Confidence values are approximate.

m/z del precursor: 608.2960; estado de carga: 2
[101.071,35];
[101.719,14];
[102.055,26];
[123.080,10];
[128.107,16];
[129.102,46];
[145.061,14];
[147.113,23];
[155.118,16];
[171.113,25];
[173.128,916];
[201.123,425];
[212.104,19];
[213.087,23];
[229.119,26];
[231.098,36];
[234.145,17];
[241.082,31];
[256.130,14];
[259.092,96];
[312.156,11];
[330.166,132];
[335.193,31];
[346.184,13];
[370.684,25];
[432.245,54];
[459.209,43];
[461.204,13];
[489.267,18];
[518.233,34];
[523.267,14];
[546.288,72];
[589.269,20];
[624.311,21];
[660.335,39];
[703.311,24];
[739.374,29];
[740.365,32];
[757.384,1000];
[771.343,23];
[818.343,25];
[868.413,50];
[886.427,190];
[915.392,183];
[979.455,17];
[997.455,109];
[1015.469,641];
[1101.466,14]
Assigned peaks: 757.384 = y8; 173.128 = a2; 1015.469 = y10; 201.123 = b2; 886.427 = y9; 330.166 = b3; 997.455 = y10-H2O; 259.092 = internal EE; 546.288 = y6; 432.245 = y4; 868.413 = y9-H2O; 129.102 = y1-H2O; 459.209 = b4; 660.335 = y7; 231.098 = internal EE-CO; 740.365 = y8-NH3; 241.082 = internal EE-H2O; 335.193 = y3; 739.374 = y8-H2O; 229.119 = internal VE; 102.055 = imm(E); 370.684 = y8-NH3²⁺; 147.113 = y1; 212.104 = internal PN; 489.267 = y5; 312.156 = b3-H2O
Suggested sequence: TVEEPNGGPSTK
Posterior probability: 99%
Molecular formula: C50H82N14O21
Calculated monoisotopic mass: 1214.5779 Da
Precursor mass error: -0.4 ppm
Share of listed intensity explained: 88%
Precursor neutral mass: 1214.577 Da

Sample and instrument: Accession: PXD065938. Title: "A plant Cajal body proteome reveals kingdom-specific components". Sample from Nicotiana benthamiana. Sample details: material: leaf nuclear fractions and isolated Cajal bodies; extract: fluorescence-activated sorted nuclei and particles, crosslink reversed; method: label-free, Orbitrap Exploris 480, top20 HCD; pooled peak list. Digestion protease: trypsin. Multiply charged fragments may be listed at their singly charged m/z, since the data were charge-deconvoluted.